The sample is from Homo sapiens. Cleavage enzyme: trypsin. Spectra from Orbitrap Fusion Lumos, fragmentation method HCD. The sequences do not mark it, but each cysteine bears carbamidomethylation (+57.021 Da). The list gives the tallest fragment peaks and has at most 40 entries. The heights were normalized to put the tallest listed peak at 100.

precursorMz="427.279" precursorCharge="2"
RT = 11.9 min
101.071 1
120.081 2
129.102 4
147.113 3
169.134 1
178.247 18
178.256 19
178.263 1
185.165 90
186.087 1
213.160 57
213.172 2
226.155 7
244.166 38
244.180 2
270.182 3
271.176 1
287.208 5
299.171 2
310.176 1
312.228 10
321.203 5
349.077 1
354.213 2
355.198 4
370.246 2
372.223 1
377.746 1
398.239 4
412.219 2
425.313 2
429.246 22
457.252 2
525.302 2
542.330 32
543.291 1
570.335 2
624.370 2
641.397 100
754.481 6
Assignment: VIVIGAGKP [more likely than not, 75%]
Precursor neutral mass: 852.543 Da
What each peak is:
101.071 1 n/a
120.081 2 n/a
129.102 4 n/a
147.113 3 n/a
169.134 1 n/a
178.247 18 n/a
178.256 19 n/a
178.263 1 n/a
185.165 90 a2
186.087 1 internal GAG
213.160 57 b2
213.172 2 n/a
226.155 7 y2-H2O
244.166 38 y2
244.180 2 n/a
270.182 3 internal VIG
271.176 1 n/a
287.208 5 n/a
299.171 2 internal IGAG
310.176 1 n/a
312.228 10 b3
321.203 5 y7²⁺
349.077 1 n/a
354.213 2 y4-H2O
355.198 4 y4-NH3
370.246 2 n/a
372.223 1 y4
377.746 1 y8²⁺
398.239 4 n/a
412.219 2 y5-NH3
425.313 2 b4
429.246 22 y5
457.252 2 n/a
525.302 2 y6-NH3
542.330 32 y6
543.291 1 n/a
570.335 2 n/a
624.370 2 y7-NH3
641.397 100 y7
754.481 6 y8